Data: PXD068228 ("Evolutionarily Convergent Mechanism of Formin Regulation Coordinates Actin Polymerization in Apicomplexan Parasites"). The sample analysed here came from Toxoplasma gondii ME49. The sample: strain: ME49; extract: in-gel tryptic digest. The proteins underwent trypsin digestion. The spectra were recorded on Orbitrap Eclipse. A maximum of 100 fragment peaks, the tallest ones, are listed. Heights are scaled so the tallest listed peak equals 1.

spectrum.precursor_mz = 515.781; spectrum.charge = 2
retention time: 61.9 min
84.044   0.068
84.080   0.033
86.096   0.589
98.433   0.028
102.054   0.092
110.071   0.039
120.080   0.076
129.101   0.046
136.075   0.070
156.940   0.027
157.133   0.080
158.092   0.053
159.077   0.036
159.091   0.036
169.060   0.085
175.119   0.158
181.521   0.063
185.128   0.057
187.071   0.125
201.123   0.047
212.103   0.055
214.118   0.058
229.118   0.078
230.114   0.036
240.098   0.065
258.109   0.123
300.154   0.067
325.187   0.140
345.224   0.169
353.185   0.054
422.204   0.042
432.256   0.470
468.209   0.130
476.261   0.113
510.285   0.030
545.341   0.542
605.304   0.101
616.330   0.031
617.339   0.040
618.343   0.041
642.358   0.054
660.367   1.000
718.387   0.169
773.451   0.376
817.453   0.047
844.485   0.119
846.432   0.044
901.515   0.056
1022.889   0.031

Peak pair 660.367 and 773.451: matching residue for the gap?
The residue mass of leucine or isoleucine (L/I) is 113.084, which matches the gap of 113.084.

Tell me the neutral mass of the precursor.
1029.547 Da, i.e. (m/z − 1.00728) × 2.

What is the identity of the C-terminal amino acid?
Arginine, symbol R.

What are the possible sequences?
EQLEVEKR (confident, 99%)

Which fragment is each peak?
84.044: imm E-H2O
84.080: imm K-NH3
86.096: imm L/I
102.054: a1
158.092: y1-NH3
175.119: y1
201.123: internal EV-CO
229.118: internal EV
230.114: a2
240.098: b2-H2O
258.109: b2
353.185: b3-H2O
432.256: y3
642.358: y5-H2O
660.367: y5
773.451: y6
901.515: y7

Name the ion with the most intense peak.
m/z 660.367 is assigned as y5, that is, the last 5 residues (EVEKR), charge 1+.

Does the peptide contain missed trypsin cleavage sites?
Yes: after K7 (1 in all).

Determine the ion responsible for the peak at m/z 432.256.
m/z 432.256 is assigned as y3, that is, the last 3 residues (EKR), charge 1+.

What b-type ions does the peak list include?
b2.